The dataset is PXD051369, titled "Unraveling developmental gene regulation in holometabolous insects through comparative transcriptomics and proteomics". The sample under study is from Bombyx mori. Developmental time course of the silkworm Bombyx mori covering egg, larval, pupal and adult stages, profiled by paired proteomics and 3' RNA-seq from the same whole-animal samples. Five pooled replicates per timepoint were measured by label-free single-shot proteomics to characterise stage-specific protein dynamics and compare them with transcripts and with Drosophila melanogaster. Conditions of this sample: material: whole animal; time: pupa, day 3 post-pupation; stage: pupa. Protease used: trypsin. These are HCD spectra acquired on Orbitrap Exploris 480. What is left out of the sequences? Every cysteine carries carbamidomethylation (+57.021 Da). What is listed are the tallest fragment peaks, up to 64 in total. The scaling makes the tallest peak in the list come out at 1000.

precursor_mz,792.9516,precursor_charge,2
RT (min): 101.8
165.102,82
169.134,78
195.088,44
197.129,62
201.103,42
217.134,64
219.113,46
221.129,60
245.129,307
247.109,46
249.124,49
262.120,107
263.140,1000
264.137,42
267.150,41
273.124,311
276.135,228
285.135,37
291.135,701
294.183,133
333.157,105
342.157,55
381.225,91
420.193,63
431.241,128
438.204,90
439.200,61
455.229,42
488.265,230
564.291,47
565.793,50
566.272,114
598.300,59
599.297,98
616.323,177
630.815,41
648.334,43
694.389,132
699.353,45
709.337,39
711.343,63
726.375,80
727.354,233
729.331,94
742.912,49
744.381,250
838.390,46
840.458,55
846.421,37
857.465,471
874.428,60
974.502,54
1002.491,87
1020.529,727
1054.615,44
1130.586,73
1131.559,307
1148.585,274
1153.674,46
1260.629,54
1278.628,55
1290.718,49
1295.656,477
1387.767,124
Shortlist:
1) FNAVVTLIAFQPHK, high, 90%
PTMs: none | Chemical formula: C76H117N19O18 | Precursor error: +3.9 ppm | Bond coverage: 5 of 13 | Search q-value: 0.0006 | From protein: Nucleolar protein 56 (A0A8R2R4M6) | Protein positions: 42-55 | Species: Bombyx mori | Precursor neutral mass: 1583.889 Da | Order taken from the database: F1-N2, T6-Q11, P12-K14
Peak assignments:
165.102,82 (unknown)
169.134,78 (unknown)
195.088,44 (unknown)
197.129,62 (unknown)
201.103,42 (unknown)
217.134,64 (unknown)
219.113,46 (unknown)
221.129,60 (unknown)
245.129,307 (unknown)
247.109,46 (unknown)
249.124,49 (unknown)
262.120,107 (b2)
263.140,1000 (unknown)
264.137,42 (unknown)
267.150,41 (y2-NH3)
273.124,311 (unknown)
276.135,228 (unknown)
285.135,37 (unknown)
291.135,701 (unknown)
294.183,133 (unknown)
333.157,105 (b3)
342.157,55 (unknown)
381.225,91 (y3)
420.193,63 (unknown)
431.241,128 (unknown)
438.204,90 (unknown)
439.200,61 (unknown)
455.229,42 (unknown)
488.265,230 (unknown)
564.291,47 (unknown)
565.793,50 (unknown)
566.272,114 (unknown)
598.300,59 (unknown)
599.297,98 (unknown)
616.323,177 (unknown)
630.815,41 (unknown)
648.334,43 (unknown)
694.389,132 (unknown)
699.353,45 (unknown)
709.337,39 (unknown)
711.343,63 (unknown)
726.375,80 (unknown)
727.354,233 (unknown)
729.331,94 (unknown)
742.912,49 (unknown)
744.381,250 (unknown)
838.390,46 (unknown)
840.458,55 (unknown)
846.421,37 (unknown)
857.465,471 (unknown)
874.428,60 (unknown)
974.502,54 (unknown)
1002.491,87 (unknown)
1020.529,727 (unknown)
1054.615,44 (y9)
1130.586,73 (unknown)
1131.559,307 (unknown)
1148.585,274 (unknown)
1153.674,46 (y10)
1260.629,54 (unknown)
1278.628,55 (unknown)
1290.718,49 (unknown)
1295.656,477 (unknown)
1387.767,124 (unknown)